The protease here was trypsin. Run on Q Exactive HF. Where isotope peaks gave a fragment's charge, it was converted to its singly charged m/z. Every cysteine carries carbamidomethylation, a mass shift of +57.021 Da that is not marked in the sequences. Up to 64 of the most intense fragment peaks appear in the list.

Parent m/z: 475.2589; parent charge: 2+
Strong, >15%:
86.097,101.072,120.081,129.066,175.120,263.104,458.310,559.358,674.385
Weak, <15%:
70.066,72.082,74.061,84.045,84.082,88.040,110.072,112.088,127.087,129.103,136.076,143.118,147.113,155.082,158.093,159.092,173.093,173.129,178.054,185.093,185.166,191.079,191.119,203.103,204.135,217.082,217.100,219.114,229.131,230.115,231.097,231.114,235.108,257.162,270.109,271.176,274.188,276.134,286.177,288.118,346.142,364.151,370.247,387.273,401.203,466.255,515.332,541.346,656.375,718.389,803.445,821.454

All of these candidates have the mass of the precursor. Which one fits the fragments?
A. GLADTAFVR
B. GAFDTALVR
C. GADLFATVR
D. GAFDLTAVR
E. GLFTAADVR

The answer is B.

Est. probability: 99%
What each peak is: 72.082 Imm-V; 74.061 Imm-T; 86.097 Imm-L/I; 88.040 Imm-D; 101.072 a2; 112.088 Imm-R-NH3; 120.081 Imm-F; 129.066 b2; 155.082 int(TA-H2O); 158.093 y1-NH3; 173.093 int(TA); 175.120 y1; 191.119 int(AF-CO); 217.082 int(DT); 219.114 int(AF); 235.108 int(FD-CO); 257.162 y2-NH3; 263.104 int(FD); 270.109 int(DTA-H2O); 271.176 y5-H2O++; 274.188 y2; 276.134 b3; 286.177 int(TAL); 288.118 int(DTA); 346.142 int(FDT-H2O); 364.151 int(FDT); 370.247 y3-NH3; 387.273 y3; 401.203 int(DTAL); 458.310 y4; 466.255 prec-H2O++; 541.346 y5-H2O; 559.358 y5; 656.375 y6-H2O; 674.385 y6; 803.445 y7-H2O; 821.454 y7